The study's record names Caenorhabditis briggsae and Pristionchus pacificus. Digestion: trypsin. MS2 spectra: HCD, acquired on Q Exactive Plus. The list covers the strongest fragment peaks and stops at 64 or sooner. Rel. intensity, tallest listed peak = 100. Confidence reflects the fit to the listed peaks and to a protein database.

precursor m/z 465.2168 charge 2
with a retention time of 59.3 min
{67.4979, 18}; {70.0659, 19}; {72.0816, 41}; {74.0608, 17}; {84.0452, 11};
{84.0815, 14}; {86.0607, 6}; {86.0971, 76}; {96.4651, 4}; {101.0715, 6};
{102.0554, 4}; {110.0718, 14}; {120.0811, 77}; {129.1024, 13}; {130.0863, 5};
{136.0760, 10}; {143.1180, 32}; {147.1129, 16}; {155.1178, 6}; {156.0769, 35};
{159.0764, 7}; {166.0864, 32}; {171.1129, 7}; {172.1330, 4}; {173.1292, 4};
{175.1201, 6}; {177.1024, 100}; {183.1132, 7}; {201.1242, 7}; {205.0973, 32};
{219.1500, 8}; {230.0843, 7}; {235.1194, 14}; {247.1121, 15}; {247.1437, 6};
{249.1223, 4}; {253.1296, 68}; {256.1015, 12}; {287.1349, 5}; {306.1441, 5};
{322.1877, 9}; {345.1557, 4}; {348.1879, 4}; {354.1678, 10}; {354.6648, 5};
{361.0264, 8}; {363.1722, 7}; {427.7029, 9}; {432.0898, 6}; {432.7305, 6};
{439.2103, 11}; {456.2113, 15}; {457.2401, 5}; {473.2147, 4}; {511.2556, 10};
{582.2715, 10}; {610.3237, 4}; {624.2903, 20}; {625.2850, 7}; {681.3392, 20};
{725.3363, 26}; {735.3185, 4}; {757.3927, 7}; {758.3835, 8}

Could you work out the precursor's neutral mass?
928.419 Da, calculated as (m/z − 1.00728) × 2.

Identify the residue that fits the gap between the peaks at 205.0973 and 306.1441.
With a residue mass of 101.0477, threonine (T) matches the gap of 101.0468.

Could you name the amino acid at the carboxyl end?
Histidine [H].

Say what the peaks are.
70.0659: imm(P), 74.0608: imm(T), 84.0452: imm(Q-17), 101.0715: imm(Q), 110.0718: imm(H), 120.0811: imm(F), 156.0769: y1, 159.0764: internal-TG, 177.1024: a2, 205.0973: b2, 235.1194: y2-18, 249.1223: internal-FT, 253.1296: y2, 287.1349: internal-TGQ, 306.1441: b3, 345.1557: b4-18, 354.1678: y6-18^2, 427.7029: y7-18^2, 439.2103: y3, 456.2113: parent-18^2, 473.2147: b5-18, 624.2903: y5, 725.3363: y6

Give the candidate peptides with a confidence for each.
GFTGQWPH (prob. 0.99)

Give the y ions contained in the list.
y1, y2, y3, y5 and y6.